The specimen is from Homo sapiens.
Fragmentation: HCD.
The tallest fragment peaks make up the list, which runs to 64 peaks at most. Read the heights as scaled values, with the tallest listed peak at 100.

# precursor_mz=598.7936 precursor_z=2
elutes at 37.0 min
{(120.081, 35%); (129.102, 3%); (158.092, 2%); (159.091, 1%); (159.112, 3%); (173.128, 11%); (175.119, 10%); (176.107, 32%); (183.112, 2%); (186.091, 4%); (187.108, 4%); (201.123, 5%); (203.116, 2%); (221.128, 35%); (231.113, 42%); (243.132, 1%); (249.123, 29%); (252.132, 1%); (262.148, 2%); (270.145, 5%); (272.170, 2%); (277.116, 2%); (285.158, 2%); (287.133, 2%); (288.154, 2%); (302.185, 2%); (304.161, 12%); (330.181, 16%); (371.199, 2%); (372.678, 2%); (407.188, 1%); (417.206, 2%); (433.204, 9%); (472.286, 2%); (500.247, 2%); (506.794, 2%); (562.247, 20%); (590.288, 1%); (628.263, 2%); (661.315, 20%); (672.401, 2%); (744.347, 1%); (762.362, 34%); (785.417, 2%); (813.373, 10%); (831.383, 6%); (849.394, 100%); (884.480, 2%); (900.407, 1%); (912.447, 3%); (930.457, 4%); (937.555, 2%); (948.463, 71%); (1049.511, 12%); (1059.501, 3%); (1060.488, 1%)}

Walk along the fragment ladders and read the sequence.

The neutral mass calculated from the precursor m/z 598.7936 and charge 2+ is 1195.573 Da.

From a start of water plus a proton (19.018), the y ions read from the C-terminal end:
y1 175.119: +156.101 = R
y2 304.161: +129.042 = E
y3 433.204: +129.043 = E
y4 562.247: +129.043 = E
y5 661.315: +99.068 = V
y6 762.362: +101.047 = T
y7 849.394: +87.032 = S
y8 948.463: +99.069 = V
y9 1049.511: +101.048 = T
What is left from the last y ion to MH+: 147.07 = F

Peptide matched to the spectrum: FTVSTVEEER, computed mass 1195.572 Da.

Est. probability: 99%
Assignments: immonium F (120.081); y(1)-NH3 (158.092); internal VS-CO (159.112); internal TV-CO (173.128); y(1) (175.119); internal TV-H2O (183.112); internal VS (187.108); internal TV (201.123); a(2) (221.128); b(2)-H2O (231.113); b(2) (249.123); internal TVS-H2O (270.145); y(2)-NH3 (287.133); internal TVS (288.154); y(2) (304.161); b(3)-H2O (330.181); y(6)-H2O^2 (372.678); y(3) (433.204); y(4) (562.247); y(5) (661.315); y(6)-H2O (744.347); y(6) (762.362); y(7)-H2O (831.383); y(7) (849.394); y(8)-H2O (930.457); y(8) (948.463); y(9) (1049.511)